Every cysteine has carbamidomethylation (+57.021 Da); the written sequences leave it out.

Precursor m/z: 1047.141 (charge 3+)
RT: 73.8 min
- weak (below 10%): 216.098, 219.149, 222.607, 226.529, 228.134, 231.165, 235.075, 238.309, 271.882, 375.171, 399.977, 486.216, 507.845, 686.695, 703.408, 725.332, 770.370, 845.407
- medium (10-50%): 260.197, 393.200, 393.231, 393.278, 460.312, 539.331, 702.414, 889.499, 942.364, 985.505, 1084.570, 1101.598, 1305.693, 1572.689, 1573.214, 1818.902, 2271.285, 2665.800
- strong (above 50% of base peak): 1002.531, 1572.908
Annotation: 260.197 [y2 +IK], 460.312 [y4 +TV], 702.414 [y6 +NQ], 1002.531 [y8 +NW], 1101.598 [y9 +V], 1305.693 [y11 +GF], 942.364 [b8], 985.505 [y8-NH3], 1084.570 [y9-NH3], 219.149 [a2], 375.171 [internal M[Oxidation]LN]
Proposed peptides:
  VFGDNM[Oxidation]DFTNDTSM[Oxidation]LNGFVNWNQTVIK	0.90
Calculated monoisotopic mass: 3138.4063 Da | Share of listed intensity explained: 36% | Bonds covered: 7 of 26 | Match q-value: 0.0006

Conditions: The biological material was derived from Schistosoma mansoni. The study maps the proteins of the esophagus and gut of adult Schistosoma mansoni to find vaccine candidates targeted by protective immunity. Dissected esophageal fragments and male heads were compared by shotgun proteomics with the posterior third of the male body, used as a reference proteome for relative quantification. Experimental condition: material: esophageal fragment; time: adult, 45 days after mouse infection. For digestion, trypsin was used.